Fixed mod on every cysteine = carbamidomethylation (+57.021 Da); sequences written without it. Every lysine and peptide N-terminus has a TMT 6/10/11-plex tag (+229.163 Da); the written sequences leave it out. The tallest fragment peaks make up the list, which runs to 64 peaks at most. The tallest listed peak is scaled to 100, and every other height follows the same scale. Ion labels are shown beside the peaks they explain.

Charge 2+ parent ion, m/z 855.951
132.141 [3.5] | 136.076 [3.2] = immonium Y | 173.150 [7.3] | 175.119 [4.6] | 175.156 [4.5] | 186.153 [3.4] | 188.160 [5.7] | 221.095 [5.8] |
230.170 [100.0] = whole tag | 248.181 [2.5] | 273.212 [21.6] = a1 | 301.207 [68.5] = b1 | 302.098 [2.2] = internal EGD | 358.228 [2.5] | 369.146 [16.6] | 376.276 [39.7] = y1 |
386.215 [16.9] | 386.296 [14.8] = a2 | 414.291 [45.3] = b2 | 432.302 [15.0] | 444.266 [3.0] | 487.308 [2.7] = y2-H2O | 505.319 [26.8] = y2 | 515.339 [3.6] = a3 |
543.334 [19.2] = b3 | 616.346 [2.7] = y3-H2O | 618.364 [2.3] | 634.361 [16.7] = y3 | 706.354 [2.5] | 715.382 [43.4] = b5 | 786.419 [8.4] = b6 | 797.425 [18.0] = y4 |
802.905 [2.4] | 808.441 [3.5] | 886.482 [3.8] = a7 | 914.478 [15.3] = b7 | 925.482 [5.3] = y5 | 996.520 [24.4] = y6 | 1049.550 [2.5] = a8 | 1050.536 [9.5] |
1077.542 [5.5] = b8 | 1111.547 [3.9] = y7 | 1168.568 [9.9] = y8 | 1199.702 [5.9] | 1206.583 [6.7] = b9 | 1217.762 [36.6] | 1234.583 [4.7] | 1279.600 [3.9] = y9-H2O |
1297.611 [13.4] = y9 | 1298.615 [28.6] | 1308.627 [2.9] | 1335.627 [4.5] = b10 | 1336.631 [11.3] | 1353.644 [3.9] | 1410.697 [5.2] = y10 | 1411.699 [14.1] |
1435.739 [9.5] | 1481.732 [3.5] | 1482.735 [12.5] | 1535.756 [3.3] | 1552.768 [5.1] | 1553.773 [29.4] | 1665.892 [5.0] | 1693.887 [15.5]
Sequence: ALEGDAQYEEK
Confidence: 0.99
Mods: only the fixed ones | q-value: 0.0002 | Source protein: Elongation factor Tu (tuf, P64028)

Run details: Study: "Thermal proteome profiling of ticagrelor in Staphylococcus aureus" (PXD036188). The sample material stems from Staphylococcus aureus. Sample details: tmt mix: ticagrelor doses and temperatures (2D thermal proteome profiling). Digestion of the proteins employed trypsin. Recorded on Q Exactive.